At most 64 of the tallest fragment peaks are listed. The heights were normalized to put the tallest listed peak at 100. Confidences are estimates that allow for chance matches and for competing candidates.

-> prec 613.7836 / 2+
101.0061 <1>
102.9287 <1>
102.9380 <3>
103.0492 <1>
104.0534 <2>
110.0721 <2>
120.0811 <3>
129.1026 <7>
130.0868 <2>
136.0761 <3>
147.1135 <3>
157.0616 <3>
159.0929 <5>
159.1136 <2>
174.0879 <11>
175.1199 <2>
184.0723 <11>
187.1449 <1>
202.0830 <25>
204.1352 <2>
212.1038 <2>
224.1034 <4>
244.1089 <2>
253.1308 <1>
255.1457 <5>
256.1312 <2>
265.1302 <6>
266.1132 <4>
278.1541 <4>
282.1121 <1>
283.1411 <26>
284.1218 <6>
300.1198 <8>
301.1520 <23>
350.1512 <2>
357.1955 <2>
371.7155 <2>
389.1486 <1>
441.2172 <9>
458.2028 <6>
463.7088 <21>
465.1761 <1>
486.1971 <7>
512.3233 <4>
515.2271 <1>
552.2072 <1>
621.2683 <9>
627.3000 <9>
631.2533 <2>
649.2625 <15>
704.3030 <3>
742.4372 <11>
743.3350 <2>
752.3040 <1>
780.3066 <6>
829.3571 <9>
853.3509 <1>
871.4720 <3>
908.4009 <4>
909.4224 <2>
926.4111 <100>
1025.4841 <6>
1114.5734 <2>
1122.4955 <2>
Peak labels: 147.1135 is y1 +K | 278.1541 is y2 +M | 441.2172 is y3 +Y | 627.3000 is y4 +W | 829.3571 is y6 +SD | 926.4111 is y7 +P | 463.7088 is y7(2+) | 1025.4841 is y8 +V | 202.0830 is b2 +NS | 301.1520 is b3 +V | 129.1026 is y1-H2O | 130.0868 is y1-NH3 | 908.4009 is y7-H2O | 184.0723 is b2-H2O | 283.1411 is b3-H2O | 284.1218 is b3-NH3 | 174.0879 is a2 | 282.1121 is internal PSD-H2O | 300.1198 is internal PSD | 350.1512 is internal WY | 389.1486 is internal SDW | 465.1761 is internal DWY | 486.1971 is internal PSDW | 552.2072 is internal SDWY | 649.2625 is internal PSDWY | 780.3066 is internal PSDWYM | 104.0534 is imm(M) | 136.0761 is imm(Y) | 159.0929 is imm(W)
What it could be:
  NSVPSDWYMK (99%)
Calculated mass: 1225.5438 Da
Explained intensity: 76%
Organism: Nitratidesulfovibrio vulgaris

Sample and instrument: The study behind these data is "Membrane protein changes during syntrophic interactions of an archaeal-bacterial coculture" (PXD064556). Species in the dataset: Nitratidesulfovibrio vulgaris str. Hildenborough and Methanococcus maripaludis S2. Recorded for this sample: material: whole cells; medium: CCMA medium, anaerobic, 37 °C; time: stationary phase. The proteins underwent trypsin digestion. Fragmentation by HCD; spectra measured on Orbitrap Exploris 480.